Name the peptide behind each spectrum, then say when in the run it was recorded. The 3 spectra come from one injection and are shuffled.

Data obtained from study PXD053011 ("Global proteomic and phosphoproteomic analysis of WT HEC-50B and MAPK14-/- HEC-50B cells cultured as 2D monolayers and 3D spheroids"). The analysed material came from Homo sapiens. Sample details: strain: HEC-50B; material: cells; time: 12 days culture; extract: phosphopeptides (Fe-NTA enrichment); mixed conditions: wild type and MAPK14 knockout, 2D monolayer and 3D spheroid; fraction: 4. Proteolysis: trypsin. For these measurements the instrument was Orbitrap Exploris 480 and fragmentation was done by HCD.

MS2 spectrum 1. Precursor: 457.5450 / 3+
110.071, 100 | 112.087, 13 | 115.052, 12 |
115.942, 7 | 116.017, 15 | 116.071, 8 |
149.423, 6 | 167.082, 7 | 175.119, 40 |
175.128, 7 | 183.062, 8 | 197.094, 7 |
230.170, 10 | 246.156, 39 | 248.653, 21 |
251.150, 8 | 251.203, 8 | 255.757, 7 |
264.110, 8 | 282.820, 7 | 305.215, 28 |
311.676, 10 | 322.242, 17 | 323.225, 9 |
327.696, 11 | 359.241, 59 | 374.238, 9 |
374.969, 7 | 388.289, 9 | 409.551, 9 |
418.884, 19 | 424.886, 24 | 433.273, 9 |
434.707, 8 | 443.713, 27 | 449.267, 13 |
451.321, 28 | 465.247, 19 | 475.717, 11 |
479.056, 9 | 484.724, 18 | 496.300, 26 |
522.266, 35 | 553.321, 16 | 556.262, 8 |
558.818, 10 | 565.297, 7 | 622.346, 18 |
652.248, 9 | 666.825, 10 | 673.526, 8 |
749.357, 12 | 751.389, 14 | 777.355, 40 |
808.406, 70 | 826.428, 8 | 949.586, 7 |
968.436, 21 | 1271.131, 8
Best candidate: (+304.21)-C(+57.02)GES(+79.97)GHLAR
Conf.: 0.99
Next best: none
Marked peaks: 175.119 y1 +R, 246.156 y2 +A, 359.241 y3 +L, 496.300 y4 +H, 248.653 y4++, 553.321 y5 +G, 465.247 b1 +(+304.21)-C(+57.02), 522.266 b2 +G, 622.346 y6-H3PO4, 311.676 y6-H3PO4++, 751.389 y7-H3PO4, 808.406 y8-H3PO4, 777.355 b5-H3PO4, 424.886 parent-H3PO4+++, 251.150 int(HL), 110.071 H immonium, 112.087 R-NH3 immonium, 305.215 intact tag
Elution time: 23.2 minutes

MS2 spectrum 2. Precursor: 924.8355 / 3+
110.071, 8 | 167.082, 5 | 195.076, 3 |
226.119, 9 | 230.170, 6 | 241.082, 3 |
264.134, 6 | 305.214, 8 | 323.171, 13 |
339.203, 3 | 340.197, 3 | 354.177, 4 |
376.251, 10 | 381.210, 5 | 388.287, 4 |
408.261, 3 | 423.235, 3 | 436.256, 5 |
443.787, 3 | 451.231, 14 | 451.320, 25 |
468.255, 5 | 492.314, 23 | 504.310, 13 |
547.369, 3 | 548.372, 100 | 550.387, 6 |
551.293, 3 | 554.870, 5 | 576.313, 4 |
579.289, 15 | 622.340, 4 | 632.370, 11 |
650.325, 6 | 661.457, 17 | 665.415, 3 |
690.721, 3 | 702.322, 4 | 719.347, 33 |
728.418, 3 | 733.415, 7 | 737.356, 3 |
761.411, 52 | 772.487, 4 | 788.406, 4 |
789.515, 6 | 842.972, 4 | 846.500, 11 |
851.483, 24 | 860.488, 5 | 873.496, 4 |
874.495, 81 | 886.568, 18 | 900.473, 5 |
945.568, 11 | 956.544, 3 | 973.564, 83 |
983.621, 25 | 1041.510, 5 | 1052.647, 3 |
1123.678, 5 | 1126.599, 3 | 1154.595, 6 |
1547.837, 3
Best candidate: (+304.21)-AQQELVPPQQQAS(+79.97)PPQLPK(+304.21)
Conf.: 0.99
Next best: none
Marked peaks: 451.320 y1 +K(+304.21), 548.372 y2 +P, 661.457 y3 +L, 789.515 y4 +Q, 886.568 y5 +P, 443.787 y5++, 983.621 y6 +P, 492.314 y6++, 900.473 y13++, 376.251 b1 +(+304.21)-A, 504.310 b2 +Q, 632.370 b3 +Q, 761.411 b4 +E, 874.495 b5 +L, 973.564 b6 +V, 772.487 y4-NH3, 1052.647 y7-H3PO4, 1123.678 y8-H3PO4, 851.483 y13-H3PO4++, 956.544 b6-NH3, 733.415 a4, 846.500 a5, 945.568 a6, 226.119 int(PQ), 323.171 int(PPQ), 339.203 int(PQL), 354.177 int(PQQ), 436.256 int(PPQL), 451.231 int(PPQQ), 579.289 int(PPQQQ), 650.325 int(PPQQQA), 305.214 intact tag
Elution time: 57.6 minutes

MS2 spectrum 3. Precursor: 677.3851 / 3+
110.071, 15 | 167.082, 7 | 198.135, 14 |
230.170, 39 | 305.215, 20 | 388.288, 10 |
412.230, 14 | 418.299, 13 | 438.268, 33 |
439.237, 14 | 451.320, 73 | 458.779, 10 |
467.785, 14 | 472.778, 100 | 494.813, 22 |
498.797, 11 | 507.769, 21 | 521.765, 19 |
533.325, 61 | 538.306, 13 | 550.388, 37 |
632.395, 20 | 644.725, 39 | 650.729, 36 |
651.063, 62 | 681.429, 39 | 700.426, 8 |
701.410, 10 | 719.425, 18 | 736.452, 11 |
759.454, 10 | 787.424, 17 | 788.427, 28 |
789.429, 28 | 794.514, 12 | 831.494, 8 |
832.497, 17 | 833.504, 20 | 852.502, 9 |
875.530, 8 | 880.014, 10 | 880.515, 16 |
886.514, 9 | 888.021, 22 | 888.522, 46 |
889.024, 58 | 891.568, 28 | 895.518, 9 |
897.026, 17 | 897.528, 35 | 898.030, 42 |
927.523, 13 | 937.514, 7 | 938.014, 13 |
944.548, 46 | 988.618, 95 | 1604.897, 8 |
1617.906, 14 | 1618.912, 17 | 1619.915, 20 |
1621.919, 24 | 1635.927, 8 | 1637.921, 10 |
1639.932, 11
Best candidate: (+304.21)-LDVSRS(+79.97)PPLMVK(+304.21)
Conf.: 0.99
Next best: none
Marked peaks: 451.320 y1 +K(+304.21), 550.388 y2 +V, 681.429 y3 +M, 794.514 y4 +L, 891.568 y5 +P, 988.618 y6 +P, 494.813 y6++, 418.299 b1 +(+304.21)-L, 533.325 b2 +D, 632.395 b3 +V, 719.425 b4 +S, 875.530 b5 +R, 438.268 b5++, 521.765 b6++ +S(+79.97), 700.426 y10-H3PO4++, 701.410 b4-H2O, 944.548 b6-H3PO4, 472.778 b6-H3PO4++, 644.725 parent-H3PO4+++, 439.237 int(PPLM), 538.306 int(PPLMV), 305.215 intact tag
Elution time: 60.9 minutes